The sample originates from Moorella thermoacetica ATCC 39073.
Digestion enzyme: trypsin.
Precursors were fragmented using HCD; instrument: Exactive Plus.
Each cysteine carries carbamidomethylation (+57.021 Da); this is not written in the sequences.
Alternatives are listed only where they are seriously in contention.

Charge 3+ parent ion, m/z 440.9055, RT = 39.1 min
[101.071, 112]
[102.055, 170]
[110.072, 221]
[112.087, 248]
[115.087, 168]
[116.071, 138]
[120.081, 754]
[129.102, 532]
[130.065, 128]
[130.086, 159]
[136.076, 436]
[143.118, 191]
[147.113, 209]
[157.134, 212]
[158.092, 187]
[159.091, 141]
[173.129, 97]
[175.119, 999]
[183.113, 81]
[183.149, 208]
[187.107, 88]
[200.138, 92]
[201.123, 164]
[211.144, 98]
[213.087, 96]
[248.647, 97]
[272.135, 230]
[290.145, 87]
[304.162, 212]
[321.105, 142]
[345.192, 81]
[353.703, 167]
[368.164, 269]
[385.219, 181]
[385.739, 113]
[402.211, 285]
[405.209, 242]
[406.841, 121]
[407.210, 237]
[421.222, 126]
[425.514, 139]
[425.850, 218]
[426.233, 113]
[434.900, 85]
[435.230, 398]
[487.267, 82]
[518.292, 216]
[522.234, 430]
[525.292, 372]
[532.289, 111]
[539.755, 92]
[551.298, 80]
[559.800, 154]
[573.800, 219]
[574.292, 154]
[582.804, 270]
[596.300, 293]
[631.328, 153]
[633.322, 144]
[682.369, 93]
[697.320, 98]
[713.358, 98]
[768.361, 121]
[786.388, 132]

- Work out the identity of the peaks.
  y_1+ (175.119) | y_2+ (304.162) | y_3+ (405.209) | y_4+ (518.292) | y_5+ (633.322) | y_8++ (525.292) | y_9++ (582.804) | b_2+ (272.135) | b_3+ (385.219) | b_4+ (532.289) | b_6++ (402.211) | b_9++ (573.800) | y_1-NH3+ (158.092) | y_9-NH3++ (574.292) | b_6-NH3+ (786.388) | parent-H2O+++ (434.900) | parent-NH3+++ (435.230) | imm(E) (102.055) | imm(R-NH3) (112.087) | imm(F) (120.081)

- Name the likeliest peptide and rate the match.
  RDIFRDITER
Confidence: 99%

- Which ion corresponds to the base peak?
  Identity of m/z 175.119: y_1+ - the last residue (R), charge 1+.